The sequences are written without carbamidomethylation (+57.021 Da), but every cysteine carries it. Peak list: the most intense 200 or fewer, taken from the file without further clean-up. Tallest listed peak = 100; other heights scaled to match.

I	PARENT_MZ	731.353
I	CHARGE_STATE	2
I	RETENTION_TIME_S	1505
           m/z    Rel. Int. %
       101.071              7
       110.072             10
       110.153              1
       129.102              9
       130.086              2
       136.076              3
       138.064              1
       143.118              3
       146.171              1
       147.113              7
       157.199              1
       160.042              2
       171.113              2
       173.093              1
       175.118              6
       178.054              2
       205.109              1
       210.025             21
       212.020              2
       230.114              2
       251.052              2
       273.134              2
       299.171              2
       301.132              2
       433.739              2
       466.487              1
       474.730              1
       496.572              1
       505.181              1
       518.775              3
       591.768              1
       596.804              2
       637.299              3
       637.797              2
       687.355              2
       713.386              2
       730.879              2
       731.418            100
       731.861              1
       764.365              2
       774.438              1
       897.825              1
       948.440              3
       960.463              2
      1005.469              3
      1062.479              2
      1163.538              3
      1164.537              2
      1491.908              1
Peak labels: y1 = 147.11 | y7 = 764.37 | y9 = 948.44 | y9 2+ = 474.73 | y10 = 1005.47 | y11 = 1062.48 | y12 = 1163.54 | b2 = 171.11 | b3 = 299.17 | y1-H2O = 129.10 | y1-NH3 = 130.09 | y13-H2O 2+ = 637.30 | a2 = 143.12 | Q immonium = 101.07 | y13-H2O 2+ 13C = 637.80 | y12 13C = 1164.54
Candidate: AVQTGGPSGGCLTEK [very high]
Modified residues: only the fixed ones
Calculated monoisotopic mass: 1460.6929 Da
Backbone bonds with an ion: 7 of 14
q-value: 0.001
Stretches of unproven order: A1-V2, P7-S8, G9-E14

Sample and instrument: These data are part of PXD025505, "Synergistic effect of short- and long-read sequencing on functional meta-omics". Experimental condition: organism: human gut metagenome; material: feces; clinical group: healthy; extract: protein fraction from sequential DNA/RNA/protein extraction, in-gel tryptic digest. Proteins were cut into peptides with trypsin. Acquired on Q Exactive HF.